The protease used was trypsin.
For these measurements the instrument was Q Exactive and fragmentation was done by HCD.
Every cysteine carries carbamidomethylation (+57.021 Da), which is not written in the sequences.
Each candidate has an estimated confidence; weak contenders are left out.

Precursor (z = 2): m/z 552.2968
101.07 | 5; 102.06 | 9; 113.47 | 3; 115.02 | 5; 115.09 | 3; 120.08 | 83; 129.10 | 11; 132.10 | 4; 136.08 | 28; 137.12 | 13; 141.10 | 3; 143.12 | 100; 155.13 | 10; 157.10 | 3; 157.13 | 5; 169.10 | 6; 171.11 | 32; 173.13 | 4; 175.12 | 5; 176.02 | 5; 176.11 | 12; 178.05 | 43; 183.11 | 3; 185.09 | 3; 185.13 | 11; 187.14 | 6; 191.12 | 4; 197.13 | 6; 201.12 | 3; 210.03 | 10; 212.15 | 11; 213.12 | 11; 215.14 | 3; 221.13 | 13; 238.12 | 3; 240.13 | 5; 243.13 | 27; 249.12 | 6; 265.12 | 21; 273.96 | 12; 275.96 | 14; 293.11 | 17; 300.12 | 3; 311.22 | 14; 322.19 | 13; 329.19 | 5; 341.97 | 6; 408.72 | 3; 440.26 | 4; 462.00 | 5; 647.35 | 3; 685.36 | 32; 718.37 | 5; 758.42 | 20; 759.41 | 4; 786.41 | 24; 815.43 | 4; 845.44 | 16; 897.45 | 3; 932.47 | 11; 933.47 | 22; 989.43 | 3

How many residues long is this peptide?
It contains 11 residues.

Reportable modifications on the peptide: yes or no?
Yes, the peptide is modified: a heavy SILAC label on K11.

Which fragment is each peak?
y1 +K[+8.0142]	155.13
y2 +G	212.15
y3 +V	311.22
y4 +E	440.26
y7 +GST	685.36
y8 +T	786.41
y9 +F	933.47
b2 +VA	171.11
y1-H2O	137.12
a2	143.12
internal VG-CO	129.10
internal VG	157.10
internal FT-CO	221.13
internal FT	249.12
imm. E	102.06
imm. F	120.08

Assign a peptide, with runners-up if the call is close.
1) VAFTGSTEVGK[+8.0142], probability 0.99